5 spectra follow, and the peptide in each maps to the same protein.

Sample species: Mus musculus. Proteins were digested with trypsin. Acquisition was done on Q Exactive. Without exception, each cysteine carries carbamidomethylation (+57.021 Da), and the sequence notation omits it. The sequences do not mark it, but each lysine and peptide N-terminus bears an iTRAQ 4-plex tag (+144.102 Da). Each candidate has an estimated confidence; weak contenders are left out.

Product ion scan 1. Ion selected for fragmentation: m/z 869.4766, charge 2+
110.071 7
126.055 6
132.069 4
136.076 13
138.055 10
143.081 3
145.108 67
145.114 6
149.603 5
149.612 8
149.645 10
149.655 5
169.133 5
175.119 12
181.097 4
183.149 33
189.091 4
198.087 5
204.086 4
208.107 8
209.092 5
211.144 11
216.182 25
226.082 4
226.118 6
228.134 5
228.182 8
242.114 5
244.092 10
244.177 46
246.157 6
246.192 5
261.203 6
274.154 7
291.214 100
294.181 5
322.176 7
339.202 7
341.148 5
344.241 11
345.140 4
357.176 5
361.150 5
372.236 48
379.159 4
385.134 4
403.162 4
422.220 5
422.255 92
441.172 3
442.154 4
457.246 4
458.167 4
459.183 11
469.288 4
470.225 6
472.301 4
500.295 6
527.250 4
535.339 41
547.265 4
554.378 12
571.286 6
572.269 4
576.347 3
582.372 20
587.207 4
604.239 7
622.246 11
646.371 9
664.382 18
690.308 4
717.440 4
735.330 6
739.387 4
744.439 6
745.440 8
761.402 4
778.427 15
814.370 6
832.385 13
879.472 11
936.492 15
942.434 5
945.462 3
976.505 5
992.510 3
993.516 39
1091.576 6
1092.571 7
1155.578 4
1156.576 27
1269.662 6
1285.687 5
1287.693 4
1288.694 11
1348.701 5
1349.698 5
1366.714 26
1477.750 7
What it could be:
- VQPIYGGTNEIMK (prob. 0.99)
Ions assigned: y1 = 291.214; y2 = 422.255; y3 = 535.339; y4 = 664.382; y5 = 778.427; y6 = 879.472; y7 = 936.492; y8 = 993.516; y9 = 1156.576; y10 = 1269.662; y11 = 1366.714; b1 = 244.177; b2 = 372.236; b3 = 469.288; b4 = 582.372; b5 = 745.440; y4-H2O = 646.371; y5-NH3 = 761.402; y11-H2O = 1348.701; y11-NH3 = 1349.698; y12-NH3 = 1477.750; a1 = 216.182; a2 = 344.241; a4 = 554.378; a5 = 717.440; PI-CO internal = 183.149; PI internal = 211.144; NE-H2O internal = 226.082; QP internal = 226.118; NE internal = 244.092; QPI internal = 339.202; TNE internal = 345.140; NEI internal = 357.176; YGGT internal = 379.159; imm Y = 136.076; intact tag = 145.108

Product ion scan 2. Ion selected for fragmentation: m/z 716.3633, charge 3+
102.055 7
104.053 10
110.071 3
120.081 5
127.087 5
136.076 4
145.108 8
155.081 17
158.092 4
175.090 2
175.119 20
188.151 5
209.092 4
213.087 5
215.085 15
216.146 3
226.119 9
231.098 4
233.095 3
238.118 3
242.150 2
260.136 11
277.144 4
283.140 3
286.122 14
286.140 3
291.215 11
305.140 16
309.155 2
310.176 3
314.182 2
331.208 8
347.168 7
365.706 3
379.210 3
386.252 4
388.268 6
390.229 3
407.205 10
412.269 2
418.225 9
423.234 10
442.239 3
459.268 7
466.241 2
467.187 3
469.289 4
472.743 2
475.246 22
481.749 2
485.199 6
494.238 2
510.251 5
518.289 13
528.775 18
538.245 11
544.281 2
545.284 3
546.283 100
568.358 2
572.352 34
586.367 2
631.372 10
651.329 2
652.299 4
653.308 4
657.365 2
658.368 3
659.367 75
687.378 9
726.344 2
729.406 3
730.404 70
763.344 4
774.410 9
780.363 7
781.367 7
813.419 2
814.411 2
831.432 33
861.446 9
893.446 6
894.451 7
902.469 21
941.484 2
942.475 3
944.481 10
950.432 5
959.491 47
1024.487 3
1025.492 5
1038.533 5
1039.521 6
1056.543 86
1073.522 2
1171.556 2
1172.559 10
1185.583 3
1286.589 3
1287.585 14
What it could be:
- CIGAIAMTEPGAGSDLQGVR (prob. 0.99)
Ions assigned: y1 = 175.119; y3 = 331.208; y4 = 459.268; y5 = 572.352; y6 = 687.378; y7 = 774.410; y8 = 831.432; y9 = 902.469; y10 = 959.491; y11 = 1056.543; y11²⁺ = 528.775; y12 = 1185.583; b1 = 305.140; b2 = 418.225; b3 = 475.246; b4 = 546.283; b5 = 659.367; b6 = 730.404; b7 = 861.446; y1-NH3 = 158.092; y3-NH3 = 314.182; y4-NH3 = 442.239; y8-H2O = 813.419; y8-NH3 = 814.411; y10-H2O = 941.484; y11-H2O = 1038.533; y11-NH3 = 1039.521; b8-H2O = 944.481; b9-H2O = 1073.522; a1 = 277.144; a2 = 390.229; a4 = 518.289; a5 = 631.372; PG-CO internal = 127.087; PG internal = 155.081; TE-H2O internal = 213.087; MT-H2O internal = 215.085; PGA internal = 226.119; TE internal = 231.098; MT internal = 233.095; LQ internal = 242.150; PGAG internal = 283.140; PGAGSD internal = 485.199; imm E = 102.055; imm M = 104.053; intact tag = 145.108

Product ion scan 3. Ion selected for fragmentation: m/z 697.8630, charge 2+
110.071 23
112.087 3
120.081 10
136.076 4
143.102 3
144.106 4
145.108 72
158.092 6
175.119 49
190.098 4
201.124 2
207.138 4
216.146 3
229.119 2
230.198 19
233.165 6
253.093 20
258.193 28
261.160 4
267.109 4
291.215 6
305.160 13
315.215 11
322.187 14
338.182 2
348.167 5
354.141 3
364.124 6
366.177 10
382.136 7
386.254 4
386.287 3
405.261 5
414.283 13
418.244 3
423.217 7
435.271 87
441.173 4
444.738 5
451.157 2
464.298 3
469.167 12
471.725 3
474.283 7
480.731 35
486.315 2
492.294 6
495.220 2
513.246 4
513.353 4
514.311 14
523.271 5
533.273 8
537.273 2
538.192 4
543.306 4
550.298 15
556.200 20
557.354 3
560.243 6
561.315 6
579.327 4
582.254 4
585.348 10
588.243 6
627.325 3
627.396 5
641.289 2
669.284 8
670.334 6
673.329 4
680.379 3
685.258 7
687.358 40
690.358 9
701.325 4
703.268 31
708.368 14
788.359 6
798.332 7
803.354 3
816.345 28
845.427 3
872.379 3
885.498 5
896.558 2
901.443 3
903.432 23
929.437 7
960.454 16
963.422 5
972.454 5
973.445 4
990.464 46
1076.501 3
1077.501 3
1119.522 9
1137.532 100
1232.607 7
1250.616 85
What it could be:
- IFSSEHDIFR (prob. 0.99)
Ions assigned: y1 = 175.119; y2 = 322.187; y3 = 435.271; y4 = 550.298; y5 = 687.358; y7 = 903.432; y8 = 990.464; y9 = 1137.532; b1 = 258.193; b2 = 405.261; b3 = 492.294; b4 = 579.327; b5 = 708.368; b6 = 845.427; b6²⁺ = 423.217; b7 = 960.454; b7²⁺ = 480.731; b8²⁺ = 537.273; y1-NH3 = 158.092; y2-NH3 = 305.160; y3-NH3 = 418.244; y4-NH3 = 533.273; y5-NH3 = 670.334; y8-H2O = 972.454; y8-NH3 = 973.445; y9-H2O = 1119.522; b3-H2O = 474.283; b4-H2O = 561.315; b5-H2O = 690.358; b7-H2O²⁺ = 471.725; a1 = 230.198; a3 = 464.298; DI-CO internal = 201.124; DI internal = 229.119; IF-CO internal = 233.165; HD internal = 253.093; IF internal = 261.160; EH internal = 267.109; SEH internal = 354.141; EHD-H2O internal = 364.124; HDI internal = 366.177; EHD internal = 382.136; SSEH internal = 441.173; SEHD internal = 469.167; EHDI internal = 495.220; HDIF internal = 513.246; imm H = 110.071; imm R-NH3 = 112.087; imm F = 120.081; intact tag = 145.108

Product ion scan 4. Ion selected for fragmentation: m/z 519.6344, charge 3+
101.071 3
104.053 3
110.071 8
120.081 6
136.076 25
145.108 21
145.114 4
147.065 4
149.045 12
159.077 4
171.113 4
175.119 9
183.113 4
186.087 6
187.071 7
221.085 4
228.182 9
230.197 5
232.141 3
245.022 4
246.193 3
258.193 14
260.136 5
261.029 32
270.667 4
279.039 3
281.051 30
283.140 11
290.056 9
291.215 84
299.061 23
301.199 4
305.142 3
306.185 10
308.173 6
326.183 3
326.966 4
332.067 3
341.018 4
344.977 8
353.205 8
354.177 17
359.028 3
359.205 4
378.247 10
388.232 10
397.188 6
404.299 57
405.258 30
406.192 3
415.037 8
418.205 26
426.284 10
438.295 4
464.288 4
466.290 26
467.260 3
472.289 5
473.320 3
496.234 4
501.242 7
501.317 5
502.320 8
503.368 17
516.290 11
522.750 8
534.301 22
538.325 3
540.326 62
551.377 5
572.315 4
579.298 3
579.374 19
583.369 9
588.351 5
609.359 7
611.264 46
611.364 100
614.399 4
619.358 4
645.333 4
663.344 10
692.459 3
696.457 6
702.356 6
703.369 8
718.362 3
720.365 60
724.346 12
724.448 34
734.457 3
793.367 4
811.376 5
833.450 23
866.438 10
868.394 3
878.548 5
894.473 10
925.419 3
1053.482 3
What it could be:
- LPANALLGEENK (prob. 0.99)
Ions assigned: y1 = 291.215; y2 = 405.258; y3 = 534.301; y4 = 663.344; y5 = 720.365; y6 = 833.450; b1 = 258.193; b3 = 426.284; b4 = 540.326; b5 = 611.364; b6 = 724.448; y2-NH3 = 388.232; y3-H2O = 516.290; y4-H2O = 645.333; y5-H2O = 702.356; a1 = 230.197; a5 = 583.369; a6 = 696.457; PAN internal = 283.140; PANA internal = 354.177; PANAL internal = 467.260; intact tag = 145.108

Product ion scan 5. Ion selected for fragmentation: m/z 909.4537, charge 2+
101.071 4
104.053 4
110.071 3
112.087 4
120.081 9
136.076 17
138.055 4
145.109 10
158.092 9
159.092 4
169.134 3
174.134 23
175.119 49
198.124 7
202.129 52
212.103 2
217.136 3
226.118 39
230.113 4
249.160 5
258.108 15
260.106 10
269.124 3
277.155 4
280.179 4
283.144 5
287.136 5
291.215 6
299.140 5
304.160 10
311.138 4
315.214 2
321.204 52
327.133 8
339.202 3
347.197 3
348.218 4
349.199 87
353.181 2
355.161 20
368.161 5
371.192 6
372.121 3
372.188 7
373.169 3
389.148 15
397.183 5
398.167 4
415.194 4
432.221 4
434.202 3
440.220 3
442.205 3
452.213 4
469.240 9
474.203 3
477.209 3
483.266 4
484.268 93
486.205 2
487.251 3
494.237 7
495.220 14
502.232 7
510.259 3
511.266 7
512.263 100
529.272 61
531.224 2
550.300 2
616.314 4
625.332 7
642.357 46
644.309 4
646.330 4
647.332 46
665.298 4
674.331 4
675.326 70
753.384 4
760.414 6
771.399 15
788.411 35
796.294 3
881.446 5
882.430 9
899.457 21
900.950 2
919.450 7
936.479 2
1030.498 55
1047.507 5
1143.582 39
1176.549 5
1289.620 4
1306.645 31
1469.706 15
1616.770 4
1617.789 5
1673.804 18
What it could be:
- GFYYLMQELPQER (prob. 0.99)
Ions assigned: y1 = 175.119; y2 = 304.160; y3 = 432.221; y4 = 529.272; y5 = 642.357; y6 = 771.399; y7 = 899.457; y8 = 1030.498; y9 = 1143.582; y10 = 1306.645; y11 = 1469.706; y12 = 1616.770; b1 = 202.129; b2 = 349.199; b3 = 512.263; b4 = 675.326; b5 = 788.411; b6 = 919.450; b7 = 1047.507; b8 = 1176.549; y1-NH3 = 158.092; y2-NH3 = 287.136; y3-NH3 = 415.194; y4-H2O = 511.266; y5-NH3 = 625.332; y6-H2O = 753.384; y7-H2O = 881.446; y7-NH3 = 882.430; a1 = 174.134; a2 = 321.204; a3 = 484.268; a4 = 647.332; a5 = 760.414; PQ-CO internal = 198.124; PQ internal = 226.118; QE-CO internal = 230.113; YL-CO internal = 249.160; QE internal = 258.108; MQ internal = 260.106; YL internal = 277.155; FY-CO internal = 283.144; YY-CO internal = 299.140; FY internal = 311.138; YY internal = 327.133; LPQ internal = 339.202; QEL-H2O internal = 353.181; PQE internal = 355.161; QEL internal = 371.192; MQE internal = 389.148; YYL internal = 440.220; FYY internal = 474.203; LMQE internal = 502.232; imm Q = 101.071; imm M = 104.053; imm R-NH3 = 112.087; imm F = 120.081; imm Y = 136.076; intact tag = 145.109

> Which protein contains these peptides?
Long-chain specific acyl-CoA dehydrogenase, mitochondrial (Acadl, P51174).

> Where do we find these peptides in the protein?
IFSSEHDIFR (52-61), CIGAIAMTEPGAGSDLQGVR (166-185), LPANALLGEENK (268-279), GFYYLMQELPQER (280-292), VQPIYGGTNEIMK (407-419).

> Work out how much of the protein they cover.
68 of 430 residues, which is 16%.